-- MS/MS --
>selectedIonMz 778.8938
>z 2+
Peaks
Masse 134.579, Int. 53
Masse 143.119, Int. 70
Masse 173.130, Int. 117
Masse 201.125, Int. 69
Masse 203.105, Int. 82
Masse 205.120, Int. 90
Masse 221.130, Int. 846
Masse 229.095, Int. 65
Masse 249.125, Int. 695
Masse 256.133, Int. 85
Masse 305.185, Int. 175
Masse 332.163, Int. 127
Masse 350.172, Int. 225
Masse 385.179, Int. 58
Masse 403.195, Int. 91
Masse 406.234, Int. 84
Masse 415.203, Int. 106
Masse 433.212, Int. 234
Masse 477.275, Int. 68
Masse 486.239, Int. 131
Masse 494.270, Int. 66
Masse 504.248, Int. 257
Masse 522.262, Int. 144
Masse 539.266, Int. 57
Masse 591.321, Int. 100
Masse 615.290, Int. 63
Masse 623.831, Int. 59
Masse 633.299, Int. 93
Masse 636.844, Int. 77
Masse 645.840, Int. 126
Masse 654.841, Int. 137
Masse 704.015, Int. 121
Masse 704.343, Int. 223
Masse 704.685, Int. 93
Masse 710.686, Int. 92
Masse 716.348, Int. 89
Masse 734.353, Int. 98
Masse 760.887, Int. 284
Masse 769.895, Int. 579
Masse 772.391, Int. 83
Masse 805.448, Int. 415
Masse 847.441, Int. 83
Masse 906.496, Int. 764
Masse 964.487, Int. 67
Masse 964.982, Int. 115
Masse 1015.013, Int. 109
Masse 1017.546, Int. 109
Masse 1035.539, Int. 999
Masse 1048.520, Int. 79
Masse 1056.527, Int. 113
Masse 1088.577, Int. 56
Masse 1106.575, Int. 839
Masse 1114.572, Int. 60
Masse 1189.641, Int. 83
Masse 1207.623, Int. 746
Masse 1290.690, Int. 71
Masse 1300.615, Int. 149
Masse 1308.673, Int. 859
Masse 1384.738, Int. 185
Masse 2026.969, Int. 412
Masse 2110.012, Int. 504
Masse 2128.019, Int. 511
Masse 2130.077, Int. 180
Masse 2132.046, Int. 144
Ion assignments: -
Possible peptides: none found
Precursor neutral mass: 1555.773 Da

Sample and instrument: Sample species: Diplonema papillatum. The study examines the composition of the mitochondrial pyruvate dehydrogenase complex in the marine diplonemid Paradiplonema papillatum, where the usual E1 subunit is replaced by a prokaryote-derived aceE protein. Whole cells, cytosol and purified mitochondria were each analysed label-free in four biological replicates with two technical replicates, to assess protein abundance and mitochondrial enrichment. Conditions of this sample: strain: ATCC 50162; material: cells; medium: ocean salt medium with 1% horse serum and 0.04% yeast extract; time: late exponential phase. Digestion: trypsin. These spectra were measured on LTQ Orbitrap Elite. Fragment m/z values are singly charged equivalents where a charge could be assigned, and as recorded otherwise.